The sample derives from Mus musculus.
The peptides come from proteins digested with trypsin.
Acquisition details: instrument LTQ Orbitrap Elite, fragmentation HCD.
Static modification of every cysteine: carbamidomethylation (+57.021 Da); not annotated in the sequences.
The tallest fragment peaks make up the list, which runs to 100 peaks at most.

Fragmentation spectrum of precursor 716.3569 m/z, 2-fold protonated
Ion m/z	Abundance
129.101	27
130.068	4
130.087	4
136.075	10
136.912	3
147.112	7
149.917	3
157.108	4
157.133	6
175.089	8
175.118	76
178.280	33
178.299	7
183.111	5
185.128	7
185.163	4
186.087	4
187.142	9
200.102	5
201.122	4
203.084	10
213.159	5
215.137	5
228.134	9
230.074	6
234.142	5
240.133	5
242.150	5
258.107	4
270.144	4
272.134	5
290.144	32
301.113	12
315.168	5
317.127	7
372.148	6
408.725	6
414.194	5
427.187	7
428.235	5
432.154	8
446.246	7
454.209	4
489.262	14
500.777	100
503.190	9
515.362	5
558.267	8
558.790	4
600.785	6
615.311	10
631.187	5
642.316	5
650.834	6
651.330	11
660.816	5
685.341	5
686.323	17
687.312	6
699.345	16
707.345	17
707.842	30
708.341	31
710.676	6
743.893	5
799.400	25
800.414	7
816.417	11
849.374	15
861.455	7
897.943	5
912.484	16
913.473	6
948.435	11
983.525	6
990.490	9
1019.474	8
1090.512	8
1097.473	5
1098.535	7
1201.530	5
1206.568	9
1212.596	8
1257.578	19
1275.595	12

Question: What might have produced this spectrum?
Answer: MANDAILQERDR
Conf.: 99%

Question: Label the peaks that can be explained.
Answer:
| m/z | ion |
|---|---|
| 175.12 | y(1) |
| 290.14 | y(2) |
| 446.25 | y(3) |
| 816.42 | y(6) |
| 408.73 | y(6)++ |
| 500.78 | y(8)++ |
| 615.31 | y(10)++ |
| 650.83 | y(11)++ |
| 203.08 | b(2) |
| 317.13 | b(3) |
| 432.15 | b(4) |
| 503.19 | b(5) |
| 1257.58 | b(11) |
| 157.11 | y(1)-H2O |
| 272.13 | y(2)-H2O |
| 428.24 | y(3)-H2O |
| 558.27 | y(4)-NH3 |
| 685.34 | y(5)-H2O |
| 686.32 | y(5)-NH3 |
| 799.40 | y(6)-NH3 |
| 912.48 | y(7)-NH3 |
| 983.53 | y(8)-NH3 |
| 1098.54 | y(9)-NH3 |
| 1212.60 | y(10)-NH3 |
| 642.32 | y(11)-NH3++ |
| 175.09 | a(2) |
| 707.35 | p-H2O++ |
| 707.84 | p-NH3++ |
| 157.13 | int(AI-CO) |
| 185.13 | int(AI) |
| 186.09 | int(AN) |
| 230.07 | int(ND) |
| 242.15 | int(LQ) |
| 258.11 | int(QE) |
| 301.11 | int(AND) |
| 372.15 | int(ANDA) |
| 414.19 | int(NDAI) |
| 708.34 | p-NH3++ iso1 |

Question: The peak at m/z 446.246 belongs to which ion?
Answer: The peak at m/z 446.246 belongs to y(3), i.e. the last 3 residues (RDR), charge 1+.

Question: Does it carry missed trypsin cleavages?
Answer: 1 left uncut: after R10.

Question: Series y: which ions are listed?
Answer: y1, y2, y3, y6, y8, y10 and y11.